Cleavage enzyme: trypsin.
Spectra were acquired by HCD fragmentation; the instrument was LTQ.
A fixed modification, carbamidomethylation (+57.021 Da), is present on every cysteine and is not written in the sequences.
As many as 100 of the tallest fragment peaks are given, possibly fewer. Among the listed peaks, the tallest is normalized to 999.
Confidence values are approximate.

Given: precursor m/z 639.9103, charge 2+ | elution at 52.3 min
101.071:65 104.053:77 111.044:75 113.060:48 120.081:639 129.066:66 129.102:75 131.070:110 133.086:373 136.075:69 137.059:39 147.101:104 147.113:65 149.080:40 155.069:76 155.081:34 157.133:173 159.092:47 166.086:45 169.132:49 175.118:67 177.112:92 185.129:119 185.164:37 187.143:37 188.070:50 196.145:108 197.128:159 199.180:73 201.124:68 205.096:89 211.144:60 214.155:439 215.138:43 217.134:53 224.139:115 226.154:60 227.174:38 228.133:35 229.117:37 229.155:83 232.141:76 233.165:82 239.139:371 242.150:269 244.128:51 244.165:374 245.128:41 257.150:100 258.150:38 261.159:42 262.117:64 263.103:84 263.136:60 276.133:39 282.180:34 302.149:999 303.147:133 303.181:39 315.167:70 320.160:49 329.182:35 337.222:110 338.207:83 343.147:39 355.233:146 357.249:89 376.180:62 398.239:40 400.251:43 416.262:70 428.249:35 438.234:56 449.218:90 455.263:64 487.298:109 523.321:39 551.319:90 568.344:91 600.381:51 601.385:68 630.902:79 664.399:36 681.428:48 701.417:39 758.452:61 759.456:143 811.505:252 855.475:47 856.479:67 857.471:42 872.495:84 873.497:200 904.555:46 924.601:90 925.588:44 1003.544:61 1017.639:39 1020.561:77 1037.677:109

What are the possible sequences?
* QILIGLANVLPK 0.99

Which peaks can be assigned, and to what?
101.071: a1 | 129.102: y1-H2O | 147.113: y1 | 214.155: a2 | 224.139: b2-H2O | 226.154: y2-H2O | 242.150: b2 | 244.165: y2 | 337.222: b3-H2O | 338.207: b3-NH3 | 355.233: b3 | 357.249: y3 | 398.239: int(LANV) | 630.902: precursor-H2O²⁺ | 811.505: y8 | 904.555: b9-H2O | 1017.639: b10-H2O | 1037.677: y10

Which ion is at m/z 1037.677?
Ion: y10. m/z: 1037.677. Corresponds to the last 10 residues (LIGLANVLPK), charge 1+.

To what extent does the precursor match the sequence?
We calculate m/z 639.9108, so the error is -0.8 ppm.

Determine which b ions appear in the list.
b2 and b3.

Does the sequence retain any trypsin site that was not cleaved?
The peptide contains none.